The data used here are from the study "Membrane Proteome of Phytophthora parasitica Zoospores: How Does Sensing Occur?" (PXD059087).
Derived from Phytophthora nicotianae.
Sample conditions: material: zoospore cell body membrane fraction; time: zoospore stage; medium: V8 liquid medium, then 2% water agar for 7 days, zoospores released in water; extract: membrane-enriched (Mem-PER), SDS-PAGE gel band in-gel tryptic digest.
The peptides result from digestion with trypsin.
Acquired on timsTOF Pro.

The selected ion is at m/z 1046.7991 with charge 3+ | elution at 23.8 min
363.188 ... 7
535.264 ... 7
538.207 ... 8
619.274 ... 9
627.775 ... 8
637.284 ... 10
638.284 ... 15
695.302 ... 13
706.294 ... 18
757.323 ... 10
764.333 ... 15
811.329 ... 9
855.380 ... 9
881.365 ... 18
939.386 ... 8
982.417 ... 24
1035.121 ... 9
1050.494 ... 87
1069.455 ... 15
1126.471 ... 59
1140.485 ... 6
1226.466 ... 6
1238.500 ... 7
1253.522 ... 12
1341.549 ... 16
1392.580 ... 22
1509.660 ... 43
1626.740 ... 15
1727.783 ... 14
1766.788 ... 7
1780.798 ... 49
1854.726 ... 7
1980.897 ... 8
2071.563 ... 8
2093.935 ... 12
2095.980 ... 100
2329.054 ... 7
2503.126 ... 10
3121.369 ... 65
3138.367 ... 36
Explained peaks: {"363.188": "y3 +DTK", "535.264": "y5 +TA", "695.302": "y6 +C[+57.0215]", "1253.522": "y12", "538.207": "b5", "637.284": "b6 +V", "811.329": "b7 +C[+71.0371]", "939.386": "b9 +GA", "1626.740": "b16", "1727.783": "b17 +T", "619.274": "b6-H2O", "1509.660": "b15-H2O", "1780.798": "b18-H2O", "3138.367": "p"}
Possible peptides:
1. TYSDAVC[+71.0371]GAGETTTVVTASQGSTNAC[+57.0215]TADTK | 0.40